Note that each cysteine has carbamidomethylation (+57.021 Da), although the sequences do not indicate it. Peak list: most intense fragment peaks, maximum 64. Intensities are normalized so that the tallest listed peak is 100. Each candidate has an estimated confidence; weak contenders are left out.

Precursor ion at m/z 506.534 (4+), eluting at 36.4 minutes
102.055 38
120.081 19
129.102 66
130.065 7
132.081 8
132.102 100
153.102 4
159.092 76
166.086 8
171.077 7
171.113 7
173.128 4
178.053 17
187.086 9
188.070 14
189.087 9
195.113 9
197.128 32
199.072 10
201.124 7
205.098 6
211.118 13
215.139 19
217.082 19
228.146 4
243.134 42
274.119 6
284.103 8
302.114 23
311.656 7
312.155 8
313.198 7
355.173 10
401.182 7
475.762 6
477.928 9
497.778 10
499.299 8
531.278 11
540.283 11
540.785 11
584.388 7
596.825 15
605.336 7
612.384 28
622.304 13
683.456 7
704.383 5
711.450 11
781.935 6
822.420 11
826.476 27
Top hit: VGRHGDSLKEIKIEISEL
Match confidence: near certain, 99%
Other possibilities: none found
PTMs: none | Molecular formula: C88H151N25O29 | Calculated monoisotopic mass: 2022.1110 Da | Share of listed intensity explained: 43% | Cleavages seen: 9 of 17 | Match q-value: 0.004 | Protein match: Keratin, type II cytoskeletal 2 epidermal (KRT2, P35908) | Protein positions: 382-399 | Species: Homo sapiens | Measured neutral mass: 2022.107 Da
Fragment ions:
132.102 → y1 +L
313.198 → b3 +VGR
622.304 → b6 +HGD
311.656 → b6++
355.173 → b7++ +S
822.420 → b8 +L
475.762 → b9++ +K
540.283 → b10++ +E
596.825 → b11++ +I
781.935 → b14++ +KIE
243.134 → y2-H2O
531.278 → b10-H2O++
129.102 → a2
102.055 → immonium E
540.785 → b10++ 13C

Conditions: Species sampled: Macrostomum lignano. Recorded for this sample: strain: DV1; material: adhesive footprints. enzyme=chymotrypsin. Data were collected with HCD fragmentation on Q Exactive.